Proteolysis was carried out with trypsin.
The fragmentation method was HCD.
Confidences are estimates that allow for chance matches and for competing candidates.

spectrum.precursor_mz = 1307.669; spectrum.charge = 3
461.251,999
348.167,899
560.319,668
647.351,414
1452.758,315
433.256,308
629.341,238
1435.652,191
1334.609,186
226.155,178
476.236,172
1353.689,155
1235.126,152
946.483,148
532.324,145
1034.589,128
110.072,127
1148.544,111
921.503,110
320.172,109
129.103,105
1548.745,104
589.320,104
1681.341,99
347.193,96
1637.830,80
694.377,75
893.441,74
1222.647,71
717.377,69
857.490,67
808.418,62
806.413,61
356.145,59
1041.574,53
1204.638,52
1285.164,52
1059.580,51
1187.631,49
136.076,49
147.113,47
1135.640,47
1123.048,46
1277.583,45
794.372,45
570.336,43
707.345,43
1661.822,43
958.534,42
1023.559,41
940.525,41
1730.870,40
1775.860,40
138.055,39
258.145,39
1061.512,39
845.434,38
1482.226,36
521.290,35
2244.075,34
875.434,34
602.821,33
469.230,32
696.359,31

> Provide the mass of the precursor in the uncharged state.
Multiplying (m/z − 1.00728) by 3 gives a neutral mass of 3919.985 Da.

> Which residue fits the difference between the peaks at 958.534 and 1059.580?
The gap amounts to 101.046; the matching residue is threonine (T) at residue mass 101.048.

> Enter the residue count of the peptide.
The peptide is 35 residues long.

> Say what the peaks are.
* 461.25 = b4
* 348.17 = b3
* 560.32 = b5
* 647.35 = b6
* 1452.76 = b13
* 433.26 = a4
* 629.34 = b6-H2O
* 1435.65 = y13
* 1334.61 = y12
* 226.16 = internal-PK
* 476.24 = y4
* 1353.69 = b12
* 1235.13 = y22²⁺
* 946.48 = y8
* 532.32 = a5
* 110.07 = imm. H
* 1148.54 = y10
* 320.17 = a3
* 129.10 = y1-H2O
* 1548.75 = y14
* 589.32 = y5
* 1681.34 = y30²⁺
* 347.19 = y3
* 1637.83 = y29²⁺
* 694.38 = internal-PKPEEI
* 1222.65 = b11
* 717.38 = y6
* 857.49 = b8
* 356.15 = internal-PEE
* 1041.57 = b10-H2O
* 1204.64 = b11-H2O
* 1059.58 = b10
* 136.08 = imm. Y
* 147.11 = y1
* 1277.58 = y11
* 707.35 = internal-PLTTYM
* 1661.82 = y15
* 958.53 = b9
* 940.53 = b9-H2O
* 1730.87 = y31²⁺
* 1775.86 = y16
* 258.15 = y2-H2O
* 1061.51 = y9
* 845.43 = y7
* 1482.23 = y26²⁺
* 521.29 = b10-H2O²⁺
* 2244.08 = y20
* 602.82 = b11-H2O²⁺
* 469.23 = internal-PEEI
* 696.36 = internal-PEEINL

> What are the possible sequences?
[Gln->pyro-Glu]-QVHLVSPLTTYMVPKPEEINLLTGESDTQQIEAEK (confidence 99%)

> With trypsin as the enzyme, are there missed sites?
None.

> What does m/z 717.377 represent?
What appears at m/z 717.377 is y6, namely the last 6 residues (QIEAEK), charge 1+.

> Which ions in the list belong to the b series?
b3, b4, b5, b6, b8, b9, b10, b11, b12 and b13.

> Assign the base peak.
Assignment for m/z 461.251: b4, i.e. the first 4 residues (QVHL), charge 1+.